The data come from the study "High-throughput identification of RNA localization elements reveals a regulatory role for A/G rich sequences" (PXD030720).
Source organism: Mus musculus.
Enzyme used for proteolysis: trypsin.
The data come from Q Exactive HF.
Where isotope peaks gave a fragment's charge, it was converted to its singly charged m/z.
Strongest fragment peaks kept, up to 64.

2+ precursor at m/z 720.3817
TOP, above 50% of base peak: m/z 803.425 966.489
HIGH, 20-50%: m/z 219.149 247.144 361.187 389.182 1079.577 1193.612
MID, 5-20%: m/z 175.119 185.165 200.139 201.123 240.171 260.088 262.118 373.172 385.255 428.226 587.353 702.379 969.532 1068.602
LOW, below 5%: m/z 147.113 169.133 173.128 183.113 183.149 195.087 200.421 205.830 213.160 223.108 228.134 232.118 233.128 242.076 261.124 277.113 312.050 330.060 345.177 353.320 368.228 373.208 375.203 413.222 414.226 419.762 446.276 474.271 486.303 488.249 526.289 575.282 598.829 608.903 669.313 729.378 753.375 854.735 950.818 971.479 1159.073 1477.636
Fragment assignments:
- y1, 175.12
- internal-NI-CO, 200.14
- a2, 219.15
- internal-NI, 228.13
- b2, 247.14
- internal-FN, 262.12
- b3, 361.19
- y3-NH3, 368.23
- internal-FNI, 375.20
- y3, 385.26
- a4, 446.28
- b4, 474.27
- y4, 486.30
- y5, 587.35
- y6, 702.38
- y7, 803.43
- y8, 966.49
- y9, 1079.58
- y10, 1193.61
Best hit: VFNIYTDTTPLR 0.99
Modified residues: none; Matched intensity: 68%; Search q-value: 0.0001; Protein: ATP-dependent RNA helicase DDX51 (Ddx51, Q6P9R1); Protein positions: 272-283; Taxon: Mus musculus; Order not fixed by the main ion series: V1-F2, P10-L11